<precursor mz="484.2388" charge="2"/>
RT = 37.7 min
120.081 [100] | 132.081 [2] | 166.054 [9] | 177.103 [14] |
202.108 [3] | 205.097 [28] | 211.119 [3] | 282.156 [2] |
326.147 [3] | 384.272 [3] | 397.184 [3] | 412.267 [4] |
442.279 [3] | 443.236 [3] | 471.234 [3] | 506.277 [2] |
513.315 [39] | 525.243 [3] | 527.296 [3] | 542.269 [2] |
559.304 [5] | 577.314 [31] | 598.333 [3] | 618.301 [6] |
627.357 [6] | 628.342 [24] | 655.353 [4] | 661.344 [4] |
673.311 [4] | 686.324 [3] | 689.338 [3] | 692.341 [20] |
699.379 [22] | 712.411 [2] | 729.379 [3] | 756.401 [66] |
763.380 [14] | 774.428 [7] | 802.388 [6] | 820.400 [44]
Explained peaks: 166.054: y1 | 506.277: y4 | 577.314: y5 | 692.341: y6 | 763.380: y7 | 820.400: y8 | 205.097: b2 | 618.301: b6 | 689.338: b7 | 442.279: y4-CH4SO | 513.315: y5-CH4SO | 628.342: y6-CH4SO | 699.379: y7-CH4SO | 756.401: y8-CH4SO | 802.388: y8-H2O | 177.103: a2 | 661.344: a7 | 412.267: internal-ARAL | 120.081: imm(F)
Assignment: FGADARALM[Oxidation] (0.99)
Modified residues: oxidation on M9; Monoisotopic mass: 966.4593 Da; Precursor mass error: +3.9 ppm; Share of listed intensity explained: 86%; Backbone bonds with an ion: 8 of 8; Protein match: 60 kDa heat shock protein, mitochondrial (HSPD1, P10809); Taxon: Homo sapiens; Residues whose order the peaks leave open: none

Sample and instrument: The sample analysed here came from Homo sapiens. Digestion protocol: none (no protease). Data were collected on Orbitrap Fusion.